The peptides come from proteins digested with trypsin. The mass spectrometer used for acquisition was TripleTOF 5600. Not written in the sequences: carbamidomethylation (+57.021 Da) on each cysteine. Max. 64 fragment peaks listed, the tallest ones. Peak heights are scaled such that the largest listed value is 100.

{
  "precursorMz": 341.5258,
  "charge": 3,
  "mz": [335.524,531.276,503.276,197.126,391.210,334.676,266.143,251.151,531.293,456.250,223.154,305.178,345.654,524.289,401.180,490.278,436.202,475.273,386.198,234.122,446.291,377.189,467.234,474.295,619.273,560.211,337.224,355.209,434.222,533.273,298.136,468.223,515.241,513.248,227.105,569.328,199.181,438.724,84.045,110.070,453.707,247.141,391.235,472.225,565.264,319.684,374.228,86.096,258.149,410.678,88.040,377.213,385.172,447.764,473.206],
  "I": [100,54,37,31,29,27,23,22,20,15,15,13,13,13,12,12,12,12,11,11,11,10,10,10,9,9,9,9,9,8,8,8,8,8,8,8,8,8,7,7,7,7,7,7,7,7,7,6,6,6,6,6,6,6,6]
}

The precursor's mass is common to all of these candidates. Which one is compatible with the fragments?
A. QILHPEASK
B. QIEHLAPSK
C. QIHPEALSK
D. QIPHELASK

A.

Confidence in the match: 99%
Assigned peaks:
84.045 immonium E-H2O
86.096 immonium L/I
110.070 immonium H
223.154 LH-CO internal
251.151 LH internal
266.143 y5²⁺
305.178 y3
334.676 y6²⁺
335.524 precursor-H2O³⁺
337.224 b3-H2O
385.172 PEAS internal
391.210 y7²⁺
434.222 y4
438.724 b8²⁺
447.764 y8²⁺
475.273 b4-NH3
531.276 y5